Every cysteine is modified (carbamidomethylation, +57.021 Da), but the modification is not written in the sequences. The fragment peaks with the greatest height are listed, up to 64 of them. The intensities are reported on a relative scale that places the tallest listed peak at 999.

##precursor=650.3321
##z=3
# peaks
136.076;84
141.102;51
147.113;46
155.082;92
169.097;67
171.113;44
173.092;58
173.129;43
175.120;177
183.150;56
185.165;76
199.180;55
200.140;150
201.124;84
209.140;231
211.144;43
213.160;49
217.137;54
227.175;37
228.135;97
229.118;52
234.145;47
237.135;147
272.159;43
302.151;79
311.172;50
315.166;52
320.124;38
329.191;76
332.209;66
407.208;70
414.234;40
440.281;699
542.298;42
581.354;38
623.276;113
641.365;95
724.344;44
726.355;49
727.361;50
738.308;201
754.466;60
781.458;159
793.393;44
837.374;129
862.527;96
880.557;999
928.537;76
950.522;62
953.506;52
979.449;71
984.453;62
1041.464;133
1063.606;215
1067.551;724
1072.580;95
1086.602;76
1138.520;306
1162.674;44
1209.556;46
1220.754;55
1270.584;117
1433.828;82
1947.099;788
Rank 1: NITVNVVAPGFVDTDMTR (0.99)
Monoisotopic mass: 1947.9724 Da
Mass error: +1.1 ppm
Explained intensity: 23%
Cleavages seen: 12 of 17
Source protein: 3-oxoacyl-[acyl-carrier-protein] reductase (fabG12, A0ABY3Z9G3)
Residues: 162-179
Organism: Streptomyces rimosus
Neutral mass: 1947.974 Da
What each peak is:
  175.120 y1
  200.140 a2
  228.135 b2
  302.151 internal PGF
  311.172 b3-H2O
  315.166 internal TVN
  407.208 y3
  414.234 internal TVNV
  542.298 b5
  623.276 y5
  641.365 b6
  738.308 y6
  837.374 y7
  984.453 y8
  1041.464 y9
  1138.520 y10
  1209.556 y11

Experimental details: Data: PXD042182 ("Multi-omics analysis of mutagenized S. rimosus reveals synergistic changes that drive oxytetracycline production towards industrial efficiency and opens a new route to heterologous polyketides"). Taxon: Streptomyces rimosus subsp. rimosus. Sample details: material: cells. For digestion, trypsin was used. The experiment used Q Exactive HF as its mass spectrometer. The software merged each recognised isotope cluster into one peak at charge 1.